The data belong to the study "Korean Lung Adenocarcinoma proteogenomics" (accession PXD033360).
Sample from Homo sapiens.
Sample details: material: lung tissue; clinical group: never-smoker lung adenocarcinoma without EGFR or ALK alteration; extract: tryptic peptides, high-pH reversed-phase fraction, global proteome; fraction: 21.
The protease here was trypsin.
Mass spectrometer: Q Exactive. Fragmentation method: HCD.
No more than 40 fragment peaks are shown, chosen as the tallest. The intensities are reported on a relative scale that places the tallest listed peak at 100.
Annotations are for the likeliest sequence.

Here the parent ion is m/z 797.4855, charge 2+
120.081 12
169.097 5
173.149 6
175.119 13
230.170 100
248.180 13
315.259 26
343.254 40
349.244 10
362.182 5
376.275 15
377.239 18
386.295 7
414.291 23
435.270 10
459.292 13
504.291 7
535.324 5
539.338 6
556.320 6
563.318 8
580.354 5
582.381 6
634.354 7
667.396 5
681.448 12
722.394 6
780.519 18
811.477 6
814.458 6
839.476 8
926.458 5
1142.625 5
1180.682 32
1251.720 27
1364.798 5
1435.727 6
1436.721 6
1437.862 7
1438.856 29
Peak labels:
- 120.081: immonium F
- 169.097: internal AP
- 175.119: y1
- 230.170: whole tag
- 315.259: a1
- 343.254: b1
- 386.295: a2
- 414.291: b2
- 435.270: y3
- 459.292: b7^2
- 504.291: internal PAVVH
- 580.354: b9^2
- 582.381: b4
- 681.448: b5
- 780.519: b6
- 814.458: y6
- 1180.682: y10
- 1251.720: y11
Candidate: [TMT6plex]-IAPAVVHIELFR 99%
PTMs: a TMT 6/10/11-plex tag on the N-terminus; Formula: C73[13C]4H125N18[15N]O17; Calculated monoisotopic mass: 1592.9605 Da; Mass error: -2.6 ppm; Cleavages seen: 8 of 11; Protein: Serine protease HTRA1 (HTRA1, Q92743); Species: Homo sapiens; Precursor neutral mass: 1592.956 Da; Residues the ladder does not order: P3-A4, I8-E9, L10-F11